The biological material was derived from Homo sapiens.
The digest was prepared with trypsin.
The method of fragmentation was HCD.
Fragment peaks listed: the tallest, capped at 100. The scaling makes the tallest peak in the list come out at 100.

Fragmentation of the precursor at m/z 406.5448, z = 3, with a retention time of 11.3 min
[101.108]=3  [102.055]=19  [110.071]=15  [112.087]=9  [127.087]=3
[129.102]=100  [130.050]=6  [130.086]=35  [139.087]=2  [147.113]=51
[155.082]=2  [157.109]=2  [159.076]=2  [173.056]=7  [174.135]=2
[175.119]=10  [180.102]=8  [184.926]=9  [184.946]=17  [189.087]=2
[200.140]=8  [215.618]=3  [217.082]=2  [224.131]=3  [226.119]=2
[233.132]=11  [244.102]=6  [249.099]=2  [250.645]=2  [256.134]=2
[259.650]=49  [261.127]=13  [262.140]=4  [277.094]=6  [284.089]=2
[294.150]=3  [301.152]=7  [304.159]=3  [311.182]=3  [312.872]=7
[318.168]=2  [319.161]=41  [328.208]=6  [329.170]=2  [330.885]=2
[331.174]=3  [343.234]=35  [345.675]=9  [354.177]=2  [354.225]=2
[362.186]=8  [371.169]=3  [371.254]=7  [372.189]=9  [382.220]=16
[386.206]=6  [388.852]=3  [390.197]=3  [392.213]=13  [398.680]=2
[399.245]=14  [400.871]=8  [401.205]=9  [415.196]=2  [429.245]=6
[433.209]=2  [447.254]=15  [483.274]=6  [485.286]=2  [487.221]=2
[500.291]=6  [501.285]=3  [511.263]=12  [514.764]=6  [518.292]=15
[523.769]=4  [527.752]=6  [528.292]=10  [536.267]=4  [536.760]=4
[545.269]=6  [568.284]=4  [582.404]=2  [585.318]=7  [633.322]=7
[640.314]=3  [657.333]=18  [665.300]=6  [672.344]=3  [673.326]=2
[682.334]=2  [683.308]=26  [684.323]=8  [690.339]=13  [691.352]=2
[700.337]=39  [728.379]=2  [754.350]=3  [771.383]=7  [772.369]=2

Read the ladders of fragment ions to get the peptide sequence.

Precursor m/z 406.5448 at 3+ works out to 1216.613 Da neutral mass.

Stepping through the y ions from the C-terminus, beginning from water plus a proton (19.018):
y1 147.113: +128.095 = K
y2 262.140: +115.027 = D
y3 319.161: +57.021 = G
y4 447.254: +128.093 = K
y5 518.292: +71.038 = A
y6 633.322: +115.030 = D
y7 690.339: +57.017 = G
The last y ion falls 527.28 short of MH+, which corresponds to an unassigned stretch

b series, N-terminal end first, starting from the mass of a proton (1.007):
b? 328.208: +327.201 = an unassigned stretch
b? 399.245: +71.037 = A
b? 528.292: +129.047 = E
b? 585.318: +57.026 = G
b? 700.337: +115.019 = D
b? 771.383: +71.046 = A

These singly charged ions give only part of the sequence: [gap 327.201]AEGDAKGDK.

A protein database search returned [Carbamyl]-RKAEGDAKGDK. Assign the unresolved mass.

Gap 327.201 -> [Carbamyl]-RK (327.202)
Total: 1216.616 Da calculated, 1216.613 Da from the precursor.

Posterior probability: 99%
Assignments:
| m/z | ion |
|---|---|
| 101.108 | imm K |
| 102.055 | imm E |
| 112.087 | imm R-NH3 |
| 129.102 | y1-H2O |
| 130.086 | y1-NH3 |
| 147.113 | y1 |
| 173.056 | GD internal |
| 200.140 | KA internal |
| 215.618 | y4-NH3²⁺ |
| 224.131 | y4²⁺ |
| 250.645 | y5-H2O²⁺ |
| 256.134 | b4-NH3²⁺ |
| 259.650 | y5²⁺ |
| 262.140 | y2 |
| 301.152 | y3-H2O |
| 311.182 | b2-NH3 |
| 319.161 | y3 |
| 328.208 | b2 |
| 345.675 | y7²⁺ |
| 371.254 | a3 |
| 372.189 | GDAK internal |
| 382.220 | b3-NH3 |
| 386.206 | KAEG internal |
| 399.245 | b3 |
| 400.871 | prec-NH3³⁺ |
| 401.205 | prec-NH3³⁺ 13C |
| 429.245 | y4-H2O |
| 447.254 | y4 |
| 500.291 | y5-H2O |
| 511.263 | b4-NH3 |
| 518.292 | y5 |
| 527.752 | b10-NH3²⁺ |
| 528.292 | b4 |
| 536.267 | b10²⁺ |
| 568.284 | b5-NH3 |
| 585.318 | b5 |
| 633.322 | y6 |
| 672.344 | y7-H2O |
| 673.326 | y7-NH3 |
| 682.334 | b6-H2O |
| 683.308 | b6-NH3 |
| 690.339 | y7 |
| 700.337 | b6 |
| 754.350 | b7-NH3 |
| 771.383 | b7 |